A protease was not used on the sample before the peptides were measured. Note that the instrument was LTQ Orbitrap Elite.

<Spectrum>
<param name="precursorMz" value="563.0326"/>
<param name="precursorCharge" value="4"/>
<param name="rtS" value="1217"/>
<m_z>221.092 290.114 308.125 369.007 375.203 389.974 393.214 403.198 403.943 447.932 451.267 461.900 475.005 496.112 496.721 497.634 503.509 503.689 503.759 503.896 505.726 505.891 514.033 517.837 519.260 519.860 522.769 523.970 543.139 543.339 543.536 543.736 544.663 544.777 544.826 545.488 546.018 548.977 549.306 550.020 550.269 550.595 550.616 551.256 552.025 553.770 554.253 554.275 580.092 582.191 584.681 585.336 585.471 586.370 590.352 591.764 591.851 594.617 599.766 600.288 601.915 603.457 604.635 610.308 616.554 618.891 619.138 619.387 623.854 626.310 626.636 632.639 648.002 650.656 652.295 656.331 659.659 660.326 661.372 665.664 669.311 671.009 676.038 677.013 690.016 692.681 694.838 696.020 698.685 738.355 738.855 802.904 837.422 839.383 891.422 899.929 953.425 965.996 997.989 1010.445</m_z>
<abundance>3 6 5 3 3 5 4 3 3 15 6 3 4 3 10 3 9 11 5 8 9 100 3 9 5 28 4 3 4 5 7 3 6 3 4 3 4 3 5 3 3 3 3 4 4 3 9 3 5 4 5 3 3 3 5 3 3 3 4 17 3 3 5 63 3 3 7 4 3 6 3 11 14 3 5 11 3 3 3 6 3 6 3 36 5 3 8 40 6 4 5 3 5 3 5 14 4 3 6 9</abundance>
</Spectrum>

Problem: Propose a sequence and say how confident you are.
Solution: YGSLPQKSHGRTQDENPVVH, very high

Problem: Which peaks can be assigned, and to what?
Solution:
y16³⁺: 610.308
y19³⁺: 696.020
y18³⁺: 677.013
b16³⁺: 600.288
y17³⁺: 648.002
b16²⁺: 899.929
b17³⁺: 632.639
y12²⁺: 694.838
y4: 451.267
b3-H2O: 290.114
b18²⁺: 997.989
y11²⁺: 626.310
b18³⁺: 665.664
b19³⁺: 698.685
b16-NH3²⁺: 891.422
b3: 308.125
b14³⁺: 519.260
y13²⁺ iso1: 738.855
y13²⁺: 738.355
b2: 221.092
b4-H2O: 403.198

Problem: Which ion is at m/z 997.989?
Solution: At m/z 997.989: b18²⁺, corresponding to the first 18 residues (YGSLPQKSHGRTQDENPV), charge 2+.